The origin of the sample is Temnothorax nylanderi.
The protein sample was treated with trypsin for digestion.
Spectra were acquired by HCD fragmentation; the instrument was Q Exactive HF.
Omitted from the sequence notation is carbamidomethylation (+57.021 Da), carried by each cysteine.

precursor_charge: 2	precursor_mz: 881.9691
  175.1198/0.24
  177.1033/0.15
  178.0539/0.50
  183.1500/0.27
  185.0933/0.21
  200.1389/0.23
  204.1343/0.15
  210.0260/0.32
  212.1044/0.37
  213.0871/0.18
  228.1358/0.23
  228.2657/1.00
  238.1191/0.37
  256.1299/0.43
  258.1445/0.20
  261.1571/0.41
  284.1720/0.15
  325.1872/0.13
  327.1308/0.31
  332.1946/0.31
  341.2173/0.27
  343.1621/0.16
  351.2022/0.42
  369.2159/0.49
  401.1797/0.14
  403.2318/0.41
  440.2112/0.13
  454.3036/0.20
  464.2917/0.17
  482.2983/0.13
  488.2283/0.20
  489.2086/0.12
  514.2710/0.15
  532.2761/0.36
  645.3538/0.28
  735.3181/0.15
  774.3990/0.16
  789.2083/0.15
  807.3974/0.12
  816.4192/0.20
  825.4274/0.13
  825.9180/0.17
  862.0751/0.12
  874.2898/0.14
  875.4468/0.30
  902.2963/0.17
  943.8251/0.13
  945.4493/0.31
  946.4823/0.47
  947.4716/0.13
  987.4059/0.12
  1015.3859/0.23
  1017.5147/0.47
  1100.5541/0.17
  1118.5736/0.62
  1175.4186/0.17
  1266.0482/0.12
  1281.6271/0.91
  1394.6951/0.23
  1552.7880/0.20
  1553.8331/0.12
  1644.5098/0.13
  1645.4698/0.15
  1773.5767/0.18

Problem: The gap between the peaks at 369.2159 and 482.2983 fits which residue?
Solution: The gap amounts to 113.0824; the matching residue is leucine or isoleucine (L/I) at residue mass 113.0841.

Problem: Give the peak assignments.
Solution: 204.13 [y2], 261.16 [y3], 332.19 [y4], 403.23 [y5], 532.28 [y6], 774.40 [y8], 875.45 [y9], 946.48 [y10], 1017.51 [y11], 1281.63 [y13], 1394.70 [y14], 1552.79 [y16], 825.43 [y17 2+], 369.22 [b4], 482.30 [b5], 645.35 [b6], 1118.57 [b11], 514.27 [y6-H2O], 816.42 [y17-H2O 2+], 351.20 [b4-H2O], 464.29 [b5-H2O], 1100.55 [b11-H2O], 183.15 [a2], 341.22 [a4], 454.30 [a5], 238.12 [internal PGT-H2O], 256.13 [internal PGT]

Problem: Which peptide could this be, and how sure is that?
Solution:
  LPGTIYTAATEIEAAGGK	almost certain